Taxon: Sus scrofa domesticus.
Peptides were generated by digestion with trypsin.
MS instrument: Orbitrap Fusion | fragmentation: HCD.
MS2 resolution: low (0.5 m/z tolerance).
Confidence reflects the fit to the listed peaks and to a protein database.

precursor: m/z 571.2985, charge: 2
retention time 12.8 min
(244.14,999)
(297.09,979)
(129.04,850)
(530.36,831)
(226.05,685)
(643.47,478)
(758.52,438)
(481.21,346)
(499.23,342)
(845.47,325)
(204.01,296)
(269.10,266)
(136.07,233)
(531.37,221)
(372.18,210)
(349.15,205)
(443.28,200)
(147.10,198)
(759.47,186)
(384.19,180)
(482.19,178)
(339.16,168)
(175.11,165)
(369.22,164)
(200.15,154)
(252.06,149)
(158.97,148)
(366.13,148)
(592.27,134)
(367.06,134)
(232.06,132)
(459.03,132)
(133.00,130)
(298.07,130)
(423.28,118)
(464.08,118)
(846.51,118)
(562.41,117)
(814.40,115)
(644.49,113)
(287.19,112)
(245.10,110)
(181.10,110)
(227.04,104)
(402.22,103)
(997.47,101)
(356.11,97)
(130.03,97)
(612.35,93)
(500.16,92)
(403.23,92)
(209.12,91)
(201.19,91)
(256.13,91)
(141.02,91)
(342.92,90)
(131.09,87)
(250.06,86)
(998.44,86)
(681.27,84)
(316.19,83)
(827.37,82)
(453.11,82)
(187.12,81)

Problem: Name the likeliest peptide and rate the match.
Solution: (-17.03)-QNASDLSAKPK
Match probability: 0.99

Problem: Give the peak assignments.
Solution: 129.04 y1-H2O | 147.10 y1 | 209.12 b2-NH3 | 226.05 b2 | 244.14 y2 | 269.10 a3 | 297.09 b3 | 356.11 a4 | 366.13 b4-H2O | 372.18 y3 | 384.19 b4 | 423.28 y8++ | 443.28 y4 | 481.21 b5-H2O | 499.23 b5 | 500.16 b5 13C | 530.36 y5 | 531.37 y5 13C | 562.41 p-H2O++ | 612.35 b6 | 643.47 y6 | 644.49 y6 13C | 681.27 b7-H2O | 758.52 y7 | 759.47 y7 13C | 845.47 y8 | 846.51 y8 13C

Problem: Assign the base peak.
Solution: m/z 244.14 represents y2, namely the last 2 residues (PK), charge 1+.

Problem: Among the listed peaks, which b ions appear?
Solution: b2, b3, b4, b5 and b6.